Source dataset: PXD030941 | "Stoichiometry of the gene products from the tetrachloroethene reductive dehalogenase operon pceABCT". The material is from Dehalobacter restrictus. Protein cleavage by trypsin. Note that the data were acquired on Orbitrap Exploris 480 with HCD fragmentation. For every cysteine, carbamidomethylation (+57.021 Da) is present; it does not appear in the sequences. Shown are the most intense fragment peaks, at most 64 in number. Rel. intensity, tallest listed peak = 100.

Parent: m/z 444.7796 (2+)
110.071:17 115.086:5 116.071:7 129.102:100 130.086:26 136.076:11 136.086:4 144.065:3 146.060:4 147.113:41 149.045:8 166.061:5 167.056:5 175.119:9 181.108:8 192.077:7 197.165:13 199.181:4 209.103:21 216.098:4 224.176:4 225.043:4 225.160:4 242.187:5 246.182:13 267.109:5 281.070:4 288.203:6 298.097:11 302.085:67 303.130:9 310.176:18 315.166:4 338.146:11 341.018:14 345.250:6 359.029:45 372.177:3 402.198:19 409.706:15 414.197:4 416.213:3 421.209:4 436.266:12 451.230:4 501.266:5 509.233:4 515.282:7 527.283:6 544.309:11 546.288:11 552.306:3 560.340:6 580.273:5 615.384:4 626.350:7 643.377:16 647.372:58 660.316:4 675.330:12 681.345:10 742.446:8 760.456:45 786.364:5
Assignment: KLSSQVVK
ID confidence: very strong
Modifications: none | Molecular formula: C39H73N11O12 | Matched intensity: 50% | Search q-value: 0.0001 | Organism: Dehalobacter restrictus | Neutral mass: 887.545 Da | Order not fixed by the main ion series: S4-Q5
Interpreted peaks:
| m/z | ion |
|---|---|
| 129.102 | y1-H2O |
| 130.086 | y1-NH3 |
| 147.113 | y1 |
| 224.176 | b2-H2O |
| 225.160 | b2-NH3 |
| 242.187 | b2 |
| 246.182 | y2 |
| 303.130 | int. SSQ |
| 315.166 | int. SQV |
| 345.250 | y3 |
| 402.198 | int. SSQV |
| 416.213 | int. LSSQ |
| 436.266 | parent-NH3^2+ |
| 527.283 | b5-NH3 |
| 544.309 | b5 |
| 560.340 | y5 |
| 615.384 | a6 |
| 626.350 | b6-NH3 |
| 643.377 | b6 |
| 647.372 | y6 |
| 742.446 | b7 |
| 760.456 | y7 |
Likely co-fragmented peptide: AHEIEYK (2+, m/z 445.22): b2 209.103, y2 310.176, b3 338.146, b4 451.230, y4 552.306, b5 580.273, y5 681.345